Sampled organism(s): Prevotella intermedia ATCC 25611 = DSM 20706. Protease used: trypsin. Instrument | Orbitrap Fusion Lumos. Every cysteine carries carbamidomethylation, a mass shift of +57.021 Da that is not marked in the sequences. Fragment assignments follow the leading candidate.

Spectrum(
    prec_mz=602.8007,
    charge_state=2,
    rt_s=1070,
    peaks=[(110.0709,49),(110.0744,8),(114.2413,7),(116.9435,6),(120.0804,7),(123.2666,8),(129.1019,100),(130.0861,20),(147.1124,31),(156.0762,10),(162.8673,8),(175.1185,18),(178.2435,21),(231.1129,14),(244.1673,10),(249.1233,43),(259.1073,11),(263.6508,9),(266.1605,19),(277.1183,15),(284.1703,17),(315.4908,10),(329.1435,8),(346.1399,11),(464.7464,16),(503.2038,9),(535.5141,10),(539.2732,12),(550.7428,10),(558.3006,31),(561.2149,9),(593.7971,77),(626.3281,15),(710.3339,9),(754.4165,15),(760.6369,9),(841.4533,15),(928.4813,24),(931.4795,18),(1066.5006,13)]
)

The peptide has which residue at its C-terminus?
K, lysine.

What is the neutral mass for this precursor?
(m/z − 1.00728) × 2 = 1203.587 Da.

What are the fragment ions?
{"y1-H2O": 129.1019, "p-H2O(2+)": 593.7971, "Imm-H": 110.0709, "a2": 249.1233, "y1": 147.1124, "y8": 928.4813, "y1-NH3": 130.0861, "y2-H2O": 266.1605, "y2": 284.1703, "y8(2+)": 464.7464, "b2": 277.1183, "y5": 626.3281, "y6": 754.4165, "y7": 841.4533, "b3-H2O": 346.1399, "b2-H2O": 259.1073, "Imm-F": 120.0804}

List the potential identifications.
EFSSKNEVHK
Confidence: 0.99
Could also be: n/a

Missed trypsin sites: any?
The missed-cleavage count is 1, with no cut after K5.

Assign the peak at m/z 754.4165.
At m/z 754.4165 the ion is y6, which denotes the last 6 residues (KNEVHK), charge 1+.

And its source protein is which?
prolyl oligopeptidase (D2S45_03115, A0A3R8HQD1), residues 213 to 222 (other genes whose proteins hold it: 13).